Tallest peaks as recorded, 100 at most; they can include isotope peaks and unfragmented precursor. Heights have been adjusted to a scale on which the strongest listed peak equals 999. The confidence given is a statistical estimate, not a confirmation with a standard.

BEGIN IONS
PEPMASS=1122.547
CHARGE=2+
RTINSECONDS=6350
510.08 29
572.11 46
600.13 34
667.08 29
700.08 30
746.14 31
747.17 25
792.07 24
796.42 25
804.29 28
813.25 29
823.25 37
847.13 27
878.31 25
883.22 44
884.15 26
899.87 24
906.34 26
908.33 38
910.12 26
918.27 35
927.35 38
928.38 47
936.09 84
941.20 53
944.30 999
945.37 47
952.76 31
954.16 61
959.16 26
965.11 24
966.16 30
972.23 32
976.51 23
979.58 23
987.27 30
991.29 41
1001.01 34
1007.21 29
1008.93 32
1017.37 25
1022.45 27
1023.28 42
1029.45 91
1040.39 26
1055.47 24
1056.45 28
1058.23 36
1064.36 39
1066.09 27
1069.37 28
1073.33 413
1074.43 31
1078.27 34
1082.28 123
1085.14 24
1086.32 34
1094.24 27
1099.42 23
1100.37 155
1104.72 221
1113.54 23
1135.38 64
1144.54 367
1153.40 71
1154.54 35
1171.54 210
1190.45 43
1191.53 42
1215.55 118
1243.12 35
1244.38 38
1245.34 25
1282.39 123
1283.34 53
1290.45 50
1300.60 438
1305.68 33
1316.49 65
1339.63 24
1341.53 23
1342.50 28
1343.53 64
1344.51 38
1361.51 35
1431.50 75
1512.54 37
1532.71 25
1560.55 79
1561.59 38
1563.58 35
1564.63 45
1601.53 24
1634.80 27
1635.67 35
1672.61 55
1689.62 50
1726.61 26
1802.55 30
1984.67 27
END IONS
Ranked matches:
* LSQILEEDTAAEPFQSYFR (very strong)
Calculated monoisotopic mass: 2243.0746 Da; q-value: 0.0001; Observed mass: 2243.079 Da; Residues the ladder does not order: L1-L5, P13-F14, S16-R19
Explained peaks:
572.11: y(4)
700.08: y(5)
944.30: y(7)
1073.33: y(8)
1144.54: y(9)
1215.55: y(10)
1316.49: y(11)
1431.50: y(12)
1560.55: y(13)
1689.62: y(14)
813.25: b(7)
928.38: b(8)
1029.45: b(9)
1100.37: b(10)
1171.54: b(11)
1300.60: b(12)
927.35: y(7)-NH3
1055.47: y(8)-H2O
1056.45: y(8)-NH3
796.42: b(7)-NH3
1082.28: b(10)-H2O
1153.40: b(11)-H2O
1282.39: b(12)-H2O
945.37: y(7) M+1
1074.43: y(8) M+1
1561.59: y(13) M+1

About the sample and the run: Digestion protease: trypsin. How were the spectra acquired? On Orbitrap Fusion Lumos, using CID. Fragment masses are of low resolution, good to about 0.5 m/z.